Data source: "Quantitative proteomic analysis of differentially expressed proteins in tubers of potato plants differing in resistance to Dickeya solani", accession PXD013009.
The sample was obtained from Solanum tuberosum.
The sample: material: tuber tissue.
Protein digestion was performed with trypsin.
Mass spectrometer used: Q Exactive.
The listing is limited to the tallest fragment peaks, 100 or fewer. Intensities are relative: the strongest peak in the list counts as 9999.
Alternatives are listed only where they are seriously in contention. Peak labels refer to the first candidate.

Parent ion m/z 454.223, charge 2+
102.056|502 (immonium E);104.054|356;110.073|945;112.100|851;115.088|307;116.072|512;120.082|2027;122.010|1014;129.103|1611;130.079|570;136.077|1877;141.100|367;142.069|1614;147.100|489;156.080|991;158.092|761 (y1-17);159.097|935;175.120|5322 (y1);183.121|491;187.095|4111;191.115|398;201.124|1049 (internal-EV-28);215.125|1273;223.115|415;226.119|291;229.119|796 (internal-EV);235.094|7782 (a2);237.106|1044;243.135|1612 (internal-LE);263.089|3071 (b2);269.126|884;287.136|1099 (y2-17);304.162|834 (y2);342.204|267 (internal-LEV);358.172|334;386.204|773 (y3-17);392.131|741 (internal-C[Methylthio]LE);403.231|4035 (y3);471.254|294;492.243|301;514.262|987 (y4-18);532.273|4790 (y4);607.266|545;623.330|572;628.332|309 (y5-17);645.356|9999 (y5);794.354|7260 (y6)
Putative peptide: LC[Methylthio]LEVER
Confidence in the match: 0.99
Theoretical neutral mass: 906.4303 Da | Explained intensity: 67% | Bond coverage: 6 of 6 | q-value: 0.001 | Stretches of unproven order: none